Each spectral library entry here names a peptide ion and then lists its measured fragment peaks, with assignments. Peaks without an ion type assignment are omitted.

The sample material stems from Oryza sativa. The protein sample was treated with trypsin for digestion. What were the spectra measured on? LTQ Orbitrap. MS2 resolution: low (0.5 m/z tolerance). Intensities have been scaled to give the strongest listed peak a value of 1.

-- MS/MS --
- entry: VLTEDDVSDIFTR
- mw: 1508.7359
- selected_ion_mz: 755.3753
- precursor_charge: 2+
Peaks
276.3 | 0.13 [y2],
423.3 | 0.59 [y3],
425.3 | 0.09 [b4-H2O],
536.5 | 0.21 [y4],
540.4 | 0.07 [b5-H2O],
640.5 | 0.31 [y11-H2O++],
649.4 | 0.49 [y11++],
651.3 | 0.27 [y5],
655.4 | 0.14 [b6-H2O],
673.5 | 0.06 [b6],
706.0 | 0.08 [y12++],
738.5 | 1.00 [y6],
739.4 | 0.10 [y6 13C],
746.5 | 0.10 [parent-H2O++],
837.5 | 0.27 [y7],
859.3 | 0.06 [b8],
952.5 | 0.36 [y8],
953.5 | 0.05 [y8 13C],
956.4 | 0.15 [b9-H2O],
974.4 | 0.15 [b9],
1067.5 | 0.53 [y9],
1069.6 | 0.16 [b10-H2O],
1196.6 | 0.21 [y10],
1279.6 | 0.12 [y11-H2O],
1297.6 | 0.44 [y11],
1298.6 | 0.06 [y11 13C]
P(correct): 0.99

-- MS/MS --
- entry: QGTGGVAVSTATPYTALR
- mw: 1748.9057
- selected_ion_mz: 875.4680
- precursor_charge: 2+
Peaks
483.1 | 0.19 [b6-NH3],
553.3 | 0.09 [b7-H2O],
554.3 | 0.28 [b7-NH3],
571.4 | 0.05 [b7],
652.2 | 0.17 [b8-H2O],
653.2 | 0.23 [b8-NH3],
670.2 | 0.05 [b8],
720.6 | 0.42 [y6],
739.2 | 0.06 [b9-H2O],
821.4 | 0.39 [y7],
840.3 | 0.07 [b10-H2O],
866.6 | 1.00 [parent-H2O++],
892.3 | 0.18 [y8],
911.4 | 0.06 [b11-H2O],
929.3 | 0.05 [b11],
993.4 | 0.19 [y9],
1012.4 | 0.09 [b12-H2O],
1030.5 | 0.13 [b12],
1062.5 | 0.05 [y10-H2O],
1080.5 | 0.75 [y10],
1179.5 | 0.26 [y11],
1232.6 | 0.07 [y12-H2O],
1250.7 | 0.35 [y12],
1558.7 | 0.04 [b17-NH3],
1559.7 | 0.04 [b17-NH3 13C],
1575.8 | 0.32 [b17],
1576.7 | 0.09 [b17 13C]
P(correct): 0.99

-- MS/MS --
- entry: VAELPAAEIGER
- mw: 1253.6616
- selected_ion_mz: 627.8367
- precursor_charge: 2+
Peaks
300.2 | 0.09 [b3],
361.3 | 0.07 [y3],
385.3 | 0.05 [a4],
413.1 | 0.18 [b4],
474.3 | 0.05 [y4],
510.4 | 0.02 [b5],
581.3 | 0.07 [b6],
585.3 | 0.04 [y5-H2O],
603.4 | 0.07 [y5],
674.4 | 0.03 [y6],
745.3 | 0.02 [y7],
842.4 | 1.00 [y8],
894.5 | 0.03 [b9],
1084.5 | 0.04 [y10]
P(correct): 0.99

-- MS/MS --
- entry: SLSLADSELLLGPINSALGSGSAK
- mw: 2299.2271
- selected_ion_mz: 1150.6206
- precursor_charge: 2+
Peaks
506.3 | 0.15 [y6],
507.4 | 0.02 [y6 13C],
619.4 | 0.09 [y7],
690.4 | 0.03 [y8],
777.5 | 0.05 [y9],
785.2 | 0.04 [b8-H2O],
803.5 | 0.04 [b8],
891.5 | 0.12 [y10],
892.6 | 0.03 [y10 13C],
916.4 | 0.07 [b9],
1011.4 | 0.55 [b10-H2O],
1012.4 | 0.11 [b10-H2O 13C],
1029.5 | 0.15 [b10],
1030.5 | 0.05 [b10 13C],
1050.5 | 0.03 [y22++],
1083.6 | 0.06 [y12-H2O],
1101.6 | 1.00 [y12],
1102.7 | 0.23 [y12 13C],
1124.6 | 0.69 [b11-H2O],
1125.5 | 0.26 [b11-H2O 13C],
1140.6 | 0.05 [y13-H2O],
1181.4 | 0.24 [b12-H2O],
1199.4 | 0.18 [b12],
1200.5 | 0.06 [b12 13C],
1271.6 | 0.50 [y14],
1272.6 | 0.17 [y14 13C],
1296.5 | 0.03 [b13],
1384.7 | 0.24 [y15],
1385.8 | 0.10 [y15 13C],
1391.7 | 0.03 [b14-H2O],
1497.7 | 0.06 [y16],
1498.8 | 0.04 [y16 13C],
1523.8 | 0.05 [b15],
1626.9 | 0.03 [y17],
1627.9 | 0.03 [y17 13C],
1663.7 | 0.03 [b17-H2O],
1681.8 | 0.06 [b17],
1682.8 | 0.03 [b17 13C],
1938.9 | 0.03 [b20]
P(correct): 0.99